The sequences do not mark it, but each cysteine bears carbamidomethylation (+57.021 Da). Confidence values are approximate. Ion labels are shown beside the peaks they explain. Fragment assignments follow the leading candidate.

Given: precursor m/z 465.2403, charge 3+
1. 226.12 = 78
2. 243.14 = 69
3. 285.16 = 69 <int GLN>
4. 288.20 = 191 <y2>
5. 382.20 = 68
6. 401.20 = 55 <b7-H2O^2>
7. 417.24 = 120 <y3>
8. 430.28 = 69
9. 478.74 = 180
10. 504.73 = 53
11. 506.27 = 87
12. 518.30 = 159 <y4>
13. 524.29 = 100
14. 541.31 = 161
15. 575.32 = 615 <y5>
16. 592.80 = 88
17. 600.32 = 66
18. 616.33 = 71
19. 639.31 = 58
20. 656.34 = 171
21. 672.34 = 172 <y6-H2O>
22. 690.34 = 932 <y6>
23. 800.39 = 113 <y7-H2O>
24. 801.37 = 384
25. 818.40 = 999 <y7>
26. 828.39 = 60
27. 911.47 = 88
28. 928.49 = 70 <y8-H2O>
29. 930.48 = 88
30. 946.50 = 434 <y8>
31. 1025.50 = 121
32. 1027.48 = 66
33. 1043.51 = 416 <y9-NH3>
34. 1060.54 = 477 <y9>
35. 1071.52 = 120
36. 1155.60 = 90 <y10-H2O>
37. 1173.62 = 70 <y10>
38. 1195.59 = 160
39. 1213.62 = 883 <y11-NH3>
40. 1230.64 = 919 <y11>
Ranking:
1. YGLNKQDGTELR, probability 99%
Chemical formula: C59H96N18O21
Monoisotopic mass: 1392.6997 Da
Precursor error: -0.5 ppm
Explained intensity: 74%
Bonds covered: 10 of 11
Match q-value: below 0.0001
From protein: DUF3078 domain-containing protein (BKM63_08610, A0A1J7BW74)
Position in protein: 93-104
Observed mass: 1392.699 Da

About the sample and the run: The sample originates from Flavobacterium johnsoniae. The digest was prepared with trypsin. Recorded on timsTOF Pro.